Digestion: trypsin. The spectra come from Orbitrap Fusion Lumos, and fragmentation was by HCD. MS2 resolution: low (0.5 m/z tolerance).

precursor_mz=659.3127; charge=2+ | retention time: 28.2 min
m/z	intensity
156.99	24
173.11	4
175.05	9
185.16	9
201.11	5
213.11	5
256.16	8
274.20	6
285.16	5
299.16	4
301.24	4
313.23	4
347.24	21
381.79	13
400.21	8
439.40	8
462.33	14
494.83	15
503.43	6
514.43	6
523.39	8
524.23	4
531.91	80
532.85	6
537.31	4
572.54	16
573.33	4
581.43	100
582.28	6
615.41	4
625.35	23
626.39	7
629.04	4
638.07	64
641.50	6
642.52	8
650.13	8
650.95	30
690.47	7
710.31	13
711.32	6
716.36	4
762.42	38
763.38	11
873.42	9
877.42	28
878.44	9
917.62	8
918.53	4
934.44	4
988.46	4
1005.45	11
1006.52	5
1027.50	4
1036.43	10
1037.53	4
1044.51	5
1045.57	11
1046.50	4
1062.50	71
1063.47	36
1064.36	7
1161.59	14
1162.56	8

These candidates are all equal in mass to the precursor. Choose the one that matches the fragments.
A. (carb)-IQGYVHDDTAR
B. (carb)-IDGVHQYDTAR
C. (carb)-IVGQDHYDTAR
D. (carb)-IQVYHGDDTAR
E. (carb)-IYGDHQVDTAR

C, sequence (carb)-IVGQDHYDTAR. Matched b and y ion counts: 8 for A, 12 for B, 18 for C, 9 for D and 8 for E.

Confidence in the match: 85%
Matched peaks: [(581.43, "y10^2+"), (531.91, "y9^2+"), (1062.50, "y9"), (762.42, "y6"), (1063.47, "y9 isotope"), (877.42, "y7"), (156.99, "b1"), (625.35, "y5"), (347.24, "y3"), (572.54, "b10^2+ or y10-H2O^2+"), (462.33, "y4"), (1161.59, "y10"), (381.79, "y6^2+"), (1045.57, "y9-NH3"), (1005.45, "y8"), (763.38, "y6 isotope"), (878.44, "y7 isotope"), (175.05, "y1"), (439.40, "y7^2+"), (650.13, "precursor-H2O^2+"), (256.16, "b2"), (1162.56, "y10 isotope"), (626.39, "y5 isotope"), (503.43, "y8^2+"), (285.16, "a3"), (1006.52, "y8 isotope"), (988.46, "y8-NH3"), (313.23, "b3"), (1046.50, "y9-NH3 isotope")]